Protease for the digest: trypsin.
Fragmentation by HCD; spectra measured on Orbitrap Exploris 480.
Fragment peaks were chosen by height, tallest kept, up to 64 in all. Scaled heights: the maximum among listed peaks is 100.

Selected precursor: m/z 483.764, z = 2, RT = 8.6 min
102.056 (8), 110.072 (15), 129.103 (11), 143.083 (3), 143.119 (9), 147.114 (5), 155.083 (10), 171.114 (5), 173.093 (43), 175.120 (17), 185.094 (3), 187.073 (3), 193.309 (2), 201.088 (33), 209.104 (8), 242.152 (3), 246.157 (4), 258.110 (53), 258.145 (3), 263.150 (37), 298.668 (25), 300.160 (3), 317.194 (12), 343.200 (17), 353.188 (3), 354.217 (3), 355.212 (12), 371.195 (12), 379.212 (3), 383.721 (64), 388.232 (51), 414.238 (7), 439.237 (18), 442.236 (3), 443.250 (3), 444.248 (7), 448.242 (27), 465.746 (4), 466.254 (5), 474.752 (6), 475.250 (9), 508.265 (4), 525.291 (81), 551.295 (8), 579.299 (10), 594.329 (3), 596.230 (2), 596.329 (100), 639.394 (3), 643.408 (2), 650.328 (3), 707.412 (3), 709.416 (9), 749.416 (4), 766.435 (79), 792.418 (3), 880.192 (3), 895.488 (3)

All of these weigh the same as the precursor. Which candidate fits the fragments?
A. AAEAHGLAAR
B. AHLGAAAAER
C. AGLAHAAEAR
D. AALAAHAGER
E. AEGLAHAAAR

Answer: E, AEGLAHAAAR. Matched b and y ions by option: 7 for A, 5 for B, 5 for C, 4 for D and 19 for E.

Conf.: 99%
Assignments: 102.056 is immonium E; 110.072 is immonium H; 143.083 is AA internal; 143.119 is GL-CO internal; 171.114 is GL internal; 173.093 is a2; 175.120 is y1; 187.073 is EG internal; 201.088 is b2; 209.104 is AH internal; 242.152 is GLA internal; 246.157 is y2; 258.110 is b3; 263.150 is y5 2+; 298.668 is y6 2+; 317.194 is y3; 343.200 is a4; 353.188 is b4-H2O; 355.212 is y7 2+; 371.195 is b4; 379.212 is GLAH internal; 383.721 is y8 2+; 388.232 is y4; 414.238 is a5; 439.237 is y9-H2O 2+; 442.236 is b5; 448.242 is y9 2+; 474.752 is precursor-H2O 2+; 475.250 is precursor-NH3 2+; 508.265 is y5-NH3; 525.291 is y5; 596.329 is y6; 650.328 is b7; 709.416 is y7; 749.416 is y8-NH3; 766.435 is y8; 895.488 is y9